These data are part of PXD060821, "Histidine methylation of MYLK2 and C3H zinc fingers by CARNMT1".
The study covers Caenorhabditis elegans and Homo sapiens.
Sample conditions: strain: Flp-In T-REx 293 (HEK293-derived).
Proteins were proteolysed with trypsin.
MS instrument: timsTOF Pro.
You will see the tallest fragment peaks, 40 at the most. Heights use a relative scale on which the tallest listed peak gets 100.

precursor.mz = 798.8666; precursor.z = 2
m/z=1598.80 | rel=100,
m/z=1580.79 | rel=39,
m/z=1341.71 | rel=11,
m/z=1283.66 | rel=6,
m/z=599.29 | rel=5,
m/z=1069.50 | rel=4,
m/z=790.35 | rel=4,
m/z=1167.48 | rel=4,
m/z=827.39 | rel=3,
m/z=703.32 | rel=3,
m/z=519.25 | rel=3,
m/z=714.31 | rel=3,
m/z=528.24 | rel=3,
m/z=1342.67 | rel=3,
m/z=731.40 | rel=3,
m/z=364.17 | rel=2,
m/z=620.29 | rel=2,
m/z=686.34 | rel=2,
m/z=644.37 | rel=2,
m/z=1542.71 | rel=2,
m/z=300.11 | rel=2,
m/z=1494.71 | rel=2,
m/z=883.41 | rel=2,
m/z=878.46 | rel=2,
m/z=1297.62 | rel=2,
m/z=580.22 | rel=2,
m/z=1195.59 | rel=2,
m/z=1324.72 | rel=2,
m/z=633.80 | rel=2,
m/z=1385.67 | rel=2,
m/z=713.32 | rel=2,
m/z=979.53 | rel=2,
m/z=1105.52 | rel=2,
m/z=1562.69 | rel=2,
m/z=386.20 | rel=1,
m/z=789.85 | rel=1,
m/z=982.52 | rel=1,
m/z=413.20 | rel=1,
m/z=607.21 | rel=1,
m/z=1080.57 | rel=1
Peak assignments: 528.24 -> y4, 599.29 -> y5 +A, 714.31 -> y6 +D, 827.39 -> y7 +L, 1297.62 -> y11, 413.20 -> b3 +[+42.0106]-EQL, 883.41 -> b7, 1069.50 -> b9 +DA, 1167.48 -> y10-NH3, 789.85 -> p-H2O^2, 790.35 -> p-NH3^2
Candidate: [+42.0106]-EQLDNQLDAYMSK
Probability correct: 0.40
Next best: -
Precursor neutral mass: 1595.719 Da